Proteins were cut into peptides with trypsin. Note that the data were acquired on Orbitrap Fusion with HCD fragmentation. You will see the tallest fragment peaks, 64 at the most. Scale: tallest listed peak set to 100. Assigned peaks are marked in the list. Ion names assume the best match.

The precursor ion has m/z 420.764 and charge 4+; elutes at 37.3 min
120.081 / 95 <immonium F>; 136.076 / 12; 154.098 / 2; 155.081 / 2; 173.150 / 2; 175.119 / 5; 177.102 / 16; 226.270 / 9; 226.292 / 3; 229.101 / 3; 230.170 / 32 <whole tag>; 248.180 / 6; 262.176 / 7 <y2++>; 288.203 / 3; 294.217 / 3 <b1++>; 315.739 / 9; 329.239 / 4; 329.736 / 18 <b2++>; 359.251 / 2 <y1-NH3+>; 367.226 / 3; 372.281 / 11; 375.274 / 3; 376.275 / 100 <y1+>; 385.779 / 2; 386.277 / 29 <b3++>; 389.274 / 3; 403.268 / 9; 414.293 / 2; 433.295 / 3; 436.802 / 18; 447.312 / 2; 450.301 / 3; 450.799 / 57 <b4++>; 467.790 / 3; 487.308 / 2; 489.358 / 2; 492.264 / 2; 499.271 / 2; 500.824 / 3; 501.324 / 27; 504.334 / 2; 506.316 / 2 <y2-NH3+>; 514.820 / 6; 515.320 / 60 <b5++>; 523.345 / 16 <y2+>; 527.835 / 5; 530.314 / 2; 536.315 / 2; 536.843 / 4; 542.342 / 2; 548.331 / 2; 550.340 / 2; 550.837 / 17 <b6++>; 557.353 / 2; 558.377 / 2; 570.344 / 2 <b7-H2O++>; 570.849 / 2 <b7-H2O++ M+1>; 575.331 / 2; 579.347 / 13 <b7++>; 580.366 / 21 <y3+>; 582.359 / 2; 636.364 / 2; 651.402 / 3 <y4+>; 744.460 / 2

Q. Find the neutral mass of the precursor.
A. 1679.027 Da [(m/z − 1.00728) × 4].

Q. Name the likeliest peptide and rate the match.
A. [TMT6plex]-K[TMT6plex]ALEEAGFK[TMT6plex], probability 99%

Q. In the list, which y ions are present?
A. y1, y2, y3 and y4.

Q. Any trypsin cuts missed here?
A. The sequence shows 1: after K1.